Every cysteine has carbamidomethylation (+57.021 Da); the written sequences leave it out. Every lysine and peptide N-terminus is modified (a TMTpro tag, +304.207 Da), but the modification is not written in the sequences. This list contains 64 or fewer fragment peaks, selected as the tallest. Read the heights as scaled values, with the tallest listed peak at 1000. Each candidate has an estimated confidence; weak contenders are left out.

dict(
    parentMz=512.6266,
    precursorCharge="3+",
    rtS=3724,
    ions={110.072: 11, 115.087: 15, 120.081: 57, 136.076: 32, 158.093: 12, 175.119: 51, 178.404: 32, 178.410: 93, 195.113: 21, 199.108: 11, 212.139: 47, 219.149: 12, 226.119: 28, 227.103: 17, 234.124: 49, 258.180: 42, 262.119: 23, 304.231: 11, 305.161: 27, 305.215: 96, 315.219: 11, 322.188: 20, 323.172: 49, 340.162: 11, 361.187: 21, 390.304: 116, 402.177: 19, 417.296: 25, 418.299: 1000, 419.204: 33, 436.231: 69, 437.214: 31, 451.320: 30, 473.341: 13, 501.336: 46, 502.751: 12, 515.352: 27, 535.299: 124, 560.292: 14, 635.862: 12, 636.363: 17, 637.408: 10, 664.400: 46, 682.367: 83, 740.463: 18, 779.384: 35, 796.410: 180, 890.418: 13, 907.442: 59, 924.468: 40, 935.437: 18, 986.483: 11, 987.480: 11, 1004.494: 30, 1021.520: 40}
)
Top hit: LPPQNFVNFR - high
Mods: only the fixed ones; Molecular formula: C66[13C]7H111N17[15N]2O17; Calculated monoisotopic mass: 1534.8581 Da; Error: -0.1 ppm; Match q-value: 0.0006; From protein: Rho GTPase-activating protein 17 (ARHGAP17, Q68EM7); Protein positions: 367-376; Observed mass: 1534.858 Da
What each peak is: 418.299 [b1], 796.410 [y6], 535.299 [y4], 390.304 [a1], 305.215 [intact tag], 682.367 [y5], 436.231 [y3], 907.442 [y7-NH3], 120.081 [imm(F)], 175.119 [y1], 323.172 [internal PPQ], 234.124 [internal NF-CO], 1021.520 [y8], 924.468 [y7], 779.384 [y6-NH3], 419.204 [y3-NH3], 437.214 [internal PPQN], 1004.494 [y8-NH3], 226.119 [internal PQ], 515.352 [b2], 305.161 [y2-NH3], 262.119 [internal NF], 195.113 [internal PP], 361.187 [internal NFV], 322.188 [y2], 740.463 [b4], 502.751 [y8-NH3++], 158.093 [y1-NH3], 340.162 [internal PQN]

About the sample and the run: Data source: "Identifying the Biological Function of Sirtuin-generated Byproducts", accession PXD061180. Sample: Homo sapiens. The sample: strain: HCT116; material: cell lysate; extract: soluble fraction after 48-58 °C heat gradient; multiplexed treatments: water control, O-acetyl-ADP-ribose, ADP-ribose, nicotinamide, NAD, AMP (1 mM each). Proteolysis: trypsin. Instrument: Orbitrap Fusion Lumos (fragmentation by HCD).